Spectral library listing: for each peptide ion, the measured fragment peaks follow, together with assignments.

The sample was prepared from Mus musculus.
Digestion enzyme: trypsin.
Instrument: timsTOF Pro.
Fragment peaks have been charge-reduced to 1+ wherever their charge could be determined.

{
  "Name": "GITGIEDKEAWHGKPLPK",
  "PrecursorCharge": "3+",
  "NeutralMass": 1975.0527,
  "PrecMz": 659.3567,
  "peaks": [[307.115, 5], [311.168, 8, "b4-H2O"], [340.117, 6], [396.262, 6], [401.200, 9, "internal TGIE"], [454.192, 5], [454.293, 5, "y4"], [455.296, 5], [474.721, 7], [516.224, 9], [533.754, 5], [534.318, 7], [535.805, 5], [544.621, 7], [553.205, 6], [563.327, 7], [568.974, 6, "y15+++"], [589.781, 6], [594.747, 7], [603.657, 27], [611.325, 10], [633.331, 8], [639.346, 12], [639.416, 28, "y6"], [648.019, 16], [653.361, 8, "p-H2O+++"], [653.677, 12, "p-NH3+++"], [669.319, 9, "b12++"], [697.819, 7], [700.248, 7], [703.380, 6, "y12++"], [711.867, 6], [725.322, 7], [725.390, 6], [755.318, 5], [759.920, 10], [762.379, 5], [776.471, 9, "y7"], [781.886, 9], [801.836, 6], [824.451, 23, "y14++"], [839.441, 5], [844.490, 5], [866.960, 14, "b16++"], [867.434, 10], [897.385, 7], [903.470, 32, "y16++"], [934.460, 5], [957.325, 5], [962.560, 11, "y8"], [1002.516, 5], [1030.495, 6], [1038.475, 5], [1140.568, 5], [1167.544, 6], [1253.479, 7], [1352.664, 17], [1404.736, 7], [1534.807, 40, "y13"], [1563.808, 12], [1704.894, 57, "y15"], [1805.944, 100, "y16"], [1976.052, 43, "p"], [1979.061, 28]]
}
Probability correct: 99%

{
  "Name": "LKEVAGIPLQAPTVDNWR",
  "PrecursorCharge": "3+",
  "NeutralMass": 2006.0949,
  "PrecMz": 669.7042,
  "peaks": [[272.169, 4], [331.101, 3], [339.201, 10, "internal PLQ"], [400.194, 4], [470.295, 5, "b4"], [475.247, 5, "y3"], [506.295, 3], [532.323, 9], [541.331, 6, "b5"], [553.248, 2], [557.292, 2], [558.237, 2], [561.338, 5], [576.629, 2], [590.266, 8, "y4"], [627.309, 3], [650.416, 4], [656.273, 5], [660.382, 18], [663.659, 4], [665.294, 5], [671.322, 4, "y5-H2O"], [683.453, 5], [689.338, 4, "y5"], [690.331, 5], [703.344, 6], [711.440, 39, "b7"], [761.431, 11], [762.430, 17], [774.392, 3], [775.339, 9], [786.383, 4], [790.382, 16, "y6"], [809.500, 6], [874.517, 5], [876.520, 5], [887.438, 100, "y7"], [889.378, 3], [890.384, 3], [910.459, 2], [921.584, 4, "b9"], [922.586, 9], [935.542, 3], [958.477, 21, "y8"], [1003.418, 4], [1004.434, 4], [1007.600, 3], [1049.643, 9, "b10"], [1086.534, 6, "y9"], [1092.678, 8, "a11"], [1098.422, 3], [1120.663, 7, "b11"], [1132.471, 8], [1279.662, 4, "y11-NH3"], [1296.670, 13, "y11"], [1474.642, 3], [1564.820, 4], [1734.909, 4], [1877.929, 4], [1894.942, 8], [1971.953, 5], [1977.007, 3], [2007.987, 48], [2416.056, 5]]
}
Probability correct: 99%